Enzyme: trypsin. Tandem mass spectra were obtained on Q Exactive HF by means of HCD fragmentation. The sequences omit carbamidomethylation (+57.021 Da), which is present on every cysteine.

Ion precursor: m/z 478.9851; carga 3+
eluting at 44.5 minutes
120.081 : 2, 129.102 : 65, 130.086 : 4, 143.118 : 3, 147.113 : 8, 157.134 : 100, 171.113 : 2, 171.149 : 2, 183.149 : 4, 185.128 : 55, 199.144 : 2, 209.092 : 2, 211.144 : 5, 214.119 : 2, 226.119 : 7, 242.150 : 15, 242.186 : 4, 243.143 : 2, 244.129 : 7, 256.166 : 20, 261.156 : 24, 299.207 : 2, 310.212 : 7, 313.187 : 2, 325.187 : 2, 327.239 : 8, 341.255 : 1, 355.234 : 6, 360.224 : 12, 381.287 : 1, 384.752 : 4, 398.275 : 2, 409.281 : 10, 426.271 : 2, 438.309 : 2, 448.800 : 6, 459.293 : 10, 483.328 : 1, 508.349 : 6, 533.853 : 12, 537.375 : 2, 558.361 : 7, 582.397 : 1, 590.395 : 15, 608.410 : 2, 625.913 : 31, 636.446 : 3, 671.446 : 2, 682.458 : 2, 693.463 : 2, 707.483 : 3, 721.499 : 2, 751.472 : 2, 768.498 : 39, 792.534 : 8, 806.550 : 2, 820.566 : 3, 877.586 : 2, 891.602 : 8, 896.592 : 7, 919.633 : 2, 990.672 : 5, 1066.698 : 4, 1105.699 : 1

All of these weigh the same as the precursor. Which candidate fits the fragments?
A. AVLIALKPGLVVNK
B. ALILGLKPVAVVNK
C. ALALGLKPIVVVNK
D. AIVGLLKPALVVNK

C. Matched b and y ions per candidate: 7 for A, 8 for B, 19 for C and 8 for D.

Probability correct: 0.99
Matched peaks: y1-H2O = 129.102, y1-NH3 = 130.086, int(LG-CO) = 143.118, y1 = 147.113, a2 = 157.134, int(LG) = 171.113, int(VV-CO) = 171.149, int(PI-CO) = 183.149, b2 = 185.128, int(VV) = 199.144, int(PI) = 211.144, int(VN) = 214.119, int(ALG) = 242.150, int(LK) = 242.186, y2-H2O = 243.143, y2-NH3 = 244.129, b3 = 256.166, y2 = 261.156, int(GLK) = 299.207, int(PIV) = 310.212, int(VVN) = 313.187, int(LALG) = 355.234, y3 = 360.224, y7^2 = 384.752, a5 = 398.275, int(PIVV) = 409.281, b5 = 426.271, int(KPIV) = 438.309, y8^2 = 448.800, y4 = 459.293, int(PIVVV) = 508.349, y10^2 = 533.853, y5 = 558.361, y11^2 = 590.395, y12^2 = 625.913, y6 = 671.446, y13^2 = 682.458, y7-NH3 = 751.472, y7 = 768.498, b9 = 877.586, y8 = 896.592, y10 = 1066.698